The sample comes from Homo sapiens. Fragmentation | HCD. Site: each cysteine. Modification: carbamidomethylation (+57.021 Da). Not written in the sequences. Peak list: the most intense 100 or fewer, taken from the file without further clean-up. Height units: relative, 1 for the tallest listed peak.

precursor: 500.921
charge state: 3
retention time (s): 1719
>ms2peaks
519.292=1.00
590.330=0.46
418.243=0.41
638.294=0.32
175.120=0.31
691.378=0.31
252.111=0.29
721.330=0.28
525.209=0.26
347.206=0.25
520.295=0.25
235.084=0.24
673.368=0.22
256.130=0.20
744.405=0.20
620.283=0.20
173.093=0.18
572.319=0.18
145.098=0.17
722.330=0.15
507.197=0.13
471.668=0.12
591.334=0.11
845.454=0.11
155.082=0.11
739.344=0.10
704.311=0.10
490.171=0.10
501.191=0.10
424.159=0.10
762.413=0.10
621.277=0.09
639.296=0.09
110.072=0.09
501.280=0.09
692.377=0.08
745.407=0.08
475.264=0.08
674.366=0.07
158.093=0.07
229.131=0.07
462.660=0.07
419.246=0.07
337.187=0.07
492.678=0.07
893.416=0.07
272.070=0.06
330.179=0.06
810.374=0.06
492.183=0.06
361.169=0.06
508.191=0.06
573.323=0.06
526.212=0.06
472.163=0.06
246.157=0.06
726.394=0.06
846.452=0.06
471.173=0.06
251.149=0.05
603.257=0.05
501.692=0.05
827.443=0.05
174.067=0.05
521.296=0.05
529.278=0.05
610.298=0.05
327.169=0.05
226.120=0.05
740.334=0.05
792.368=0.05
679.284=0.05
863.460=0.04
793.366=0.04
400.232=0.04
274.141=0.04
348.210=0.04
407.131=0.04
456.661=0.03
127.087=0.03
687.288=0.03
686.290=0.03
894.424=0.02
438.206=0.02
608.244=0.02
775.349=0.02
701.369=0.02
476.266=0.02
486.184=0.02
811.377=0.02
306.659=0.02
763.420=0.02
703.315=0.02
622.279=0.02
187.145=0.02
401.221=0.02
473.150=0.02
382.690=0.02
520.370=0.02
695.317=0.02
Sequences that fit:
1. NHGDTLTATATATAR (99%)
Molecular formula: C60H101N21O24; Monoisotopic mass: 1499.7328 Da; Share of listed intensity explained: 80%; Cleavages seen: 12 of 14; Neutral mass: 1499.741 Da; Residues whose order the peaks leave open: N1-H2, G3-D4
Fragment annotation: 519.292 [y(5)], 590.330 [y(6)], 418.243 [y(4)], 638.294 [b(6)], 175.120 [y(1)], 691.378 [y(7)], 252.111 [b(2)], 721.330 [b(7)-H2O], 525.209 [b(5)], 347.206 [y(3)], 520.295 [y(5) isotope], 235.084 [b(2)-NH3], 673.368 [y(7)-H2O], 256.130 [int TAT-H2O], 744.405 [y(8)-H2O], 620.283 [b(6)-H2O], 173.093 [int TA], 572.319 [y(6)-H2O], 145.098 [int TA-CO], 722.330 [b(7)-H2O isotope], 507.197 [b(5)-H2O], 591.334 [y(6) isotope], 845.454 [y(9)-H2O], 155.082 [int TA-H2O], 739.344 [b(7)], 424.159 [b(4)], 762.413 [y(8)], 639.296 [b(6) isotope], 110.072 [imm(H)], 692.377 [y(7) isotope], 745.407 [y(8)-H2O isotope], 674.366 [y(7)-H2O isotope], 158.093 [y(1)-NH3], 229.131 [y(2)-NH3], 419.246 [y(4) isotope], 337.187 [y(7)-H2O++], 893.416 [b(9)-H2O], 330.179 [y(3)-NH3], 810.374 [b(8)], 361.169 [b(7)-H2O++], 573.323 [y(6)-H2O isotope], 526.212 [b(5) isotope], 246.157 [y(2)], 846.452 [y(9)-H2O isotope], 521.296 [y(5) 2nd isotope], 610.298 [a(6)], 792.368 [b(8)-H2O], 863.460 [y(9)], 793.366 [b(8)-H2O isotope], 400.232 [y(4)-H2O], 274.141 [int TAT], 348.210 [y(3) isotope], 407.131 [b(4)-NH3], 894.424 [b(9)-H2O isotope], 811.377 [b(8) isotope], 763.420 [y(8) isotope], 401.221 [y(4)-NH3]